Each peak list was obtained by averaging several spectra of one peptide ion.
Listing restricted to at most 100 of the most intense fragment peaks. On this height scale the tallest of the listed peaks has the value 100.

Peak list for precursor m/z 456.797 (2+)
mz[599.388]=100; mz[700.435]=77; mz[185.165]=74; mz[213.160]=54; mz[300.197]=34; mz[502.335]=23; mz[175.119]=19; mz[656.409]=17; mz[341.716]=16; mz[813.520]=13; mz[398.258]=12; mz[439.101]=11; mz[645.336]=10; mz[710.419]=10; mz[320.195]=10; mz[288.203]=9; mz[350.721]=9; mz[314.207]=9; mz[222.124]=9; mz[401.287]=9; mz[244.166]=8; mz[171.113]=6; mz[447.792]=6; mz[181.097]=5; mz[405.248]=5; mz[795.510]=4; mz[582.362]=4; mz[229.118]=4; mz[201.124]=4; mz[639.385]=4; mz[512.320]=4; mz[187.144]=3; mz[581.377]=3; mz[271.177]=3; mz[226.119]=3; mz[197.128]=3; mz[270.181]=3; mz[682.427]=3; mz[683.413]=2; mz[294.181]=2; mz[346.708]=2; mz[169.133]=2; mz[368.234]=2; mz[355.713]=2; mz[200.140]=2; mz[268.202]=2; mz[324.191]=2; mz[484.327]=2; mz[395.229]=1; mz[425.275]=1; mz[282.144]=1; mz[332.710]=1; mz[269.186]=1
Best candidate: VLTPTILR
Probability correct: 99%
Calculated mass: 911.5804 Da
Backbone bonds with an ion: 7 of 7
Protein match: Fructose-bisphosphate aldolase class 2 (fbaA, P0AB71)
Protein's organism: Escherichia coli
Order taken from the database: none
Interpreted peaks: 599.388 -> y5, 700.435 -> y6, 185.165 -> a2, 213.160 -> b2, 300.197 -> y5++, 502.335 -> y4, 175.119 -> y1, 341.716 -> y6-H2O++, 813.520 -> y7, 398.258 -> y7-H2O++, 288.203 -> y2, 350.721 -> y6++, 314.207 -> b3, 401.287 -> y3, 447.792 -> precursor-H2O++, 795.510 -> y7-H2O, 582.362 -> y5-NH3, 581.377 -> y5-H2O, 271.177 -> y2-NH3, 682.427 -> y6-H2O, 683.413 -> y6-NH3, 484.327 -> y4-H2O, 425.275 -> int. PTIL

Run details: Species of origin: Escherichia coli. The fragments were produced by HCD.